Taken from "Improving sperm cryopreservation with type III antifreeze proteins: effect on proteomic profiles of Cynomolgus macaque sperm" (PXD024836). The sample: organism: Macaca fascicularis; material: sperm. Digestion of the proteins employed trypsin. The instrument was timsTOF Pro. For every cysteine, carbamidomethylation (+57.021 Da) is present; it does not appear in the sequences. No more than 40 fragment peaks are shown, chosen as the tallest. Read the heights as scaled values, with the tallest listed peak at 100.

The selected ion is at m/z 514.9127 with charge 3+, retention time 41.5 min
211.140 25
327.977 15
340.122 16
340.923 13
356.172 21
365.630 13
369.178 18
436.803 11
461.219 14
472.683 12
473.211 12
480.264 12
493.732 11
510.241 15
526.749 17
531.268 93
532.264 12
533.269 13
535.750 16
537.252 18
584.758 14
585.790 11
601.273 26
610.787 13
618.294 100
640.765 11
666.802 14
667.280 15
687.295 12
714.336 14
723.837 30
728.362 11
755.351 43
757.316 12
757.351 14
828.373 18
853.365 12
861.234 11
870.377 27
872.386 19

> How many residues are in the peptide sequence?
It contains 13 residues.

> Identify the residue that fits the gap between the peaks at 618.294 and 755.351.
The observed gap, 137.057, agrees with the residue mass of histidine (H), 137.059.

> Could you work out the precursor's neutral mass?
1541.716 Da; that is (m/z − 1.00728) times 3.

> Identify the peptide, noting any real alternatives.
#1 PLFDSLDHSPQMR (prob. 0.99)

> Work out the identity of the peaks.
531.268 = y4, 618.294 = y5, 755.351 = y6, 870.377 = y7, 535.750 = y9^2, 666.802 = y11^2, 211.140 = b2, 601.273 = y5-NH3, 369.178 = y6-H2O^2, 526.749 = y9-H2O^2, 714.336 = y12-H2O^2, 340.122 = internal-DHS

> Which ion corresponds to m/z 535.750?
The peak at m/z 535.750 is y9^2: the last 9 residues (SLDHSPQMR), charge 2+.

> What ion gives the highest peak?
At m/z 618.294 the ion is y5, which denotes the last 5 residues (SPQMR), charge 1+.